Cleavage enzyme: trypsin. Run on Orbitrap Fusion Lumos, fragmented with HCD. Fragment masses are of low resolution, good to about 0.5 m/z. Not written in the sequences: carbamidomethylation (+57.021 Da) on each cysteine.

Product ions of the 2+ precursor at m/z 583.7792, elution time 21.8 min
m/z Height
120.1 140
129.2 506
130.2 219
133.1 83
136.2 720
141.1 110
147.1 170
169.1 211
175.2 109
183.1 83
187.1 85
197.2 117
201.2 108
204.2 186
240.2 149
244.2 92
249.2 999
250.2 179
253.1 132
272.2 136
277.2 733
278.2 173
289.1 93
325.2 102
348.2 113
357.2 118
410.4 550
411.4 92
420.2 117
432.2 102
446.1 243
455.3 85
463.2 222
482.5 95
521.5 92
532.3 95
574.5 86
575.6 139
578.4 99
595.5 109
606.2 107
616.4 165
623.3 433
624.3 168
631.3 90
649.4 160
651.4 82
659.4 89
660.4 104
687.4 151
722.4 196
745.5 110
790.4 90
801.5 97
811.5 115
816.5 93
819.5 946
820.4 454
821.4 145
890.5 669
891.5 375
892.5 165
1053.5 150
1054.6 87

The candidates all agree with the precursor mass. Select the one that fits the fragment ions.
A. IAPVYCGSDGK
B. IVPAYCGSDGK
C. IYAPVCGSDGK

The answer is C.

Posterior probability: 99%
Interpreted peaks: 129.2 y1-H2O, 136.2 Y immonium, 147.1 y1, 187.1 y2-NH3, 204.2 y2, 249.2 a2, 277.2 b2, 348.2 b3, 410.4 y8(2+), 463.2 y5, 623.3 y6, 624.3 y6 13C, 722.4 y7, 819.5 y8, 820.4 y8 13C, 890.5 y9, 891.5 y9 13C, 1053.5 y10, 1054.6 y10 13C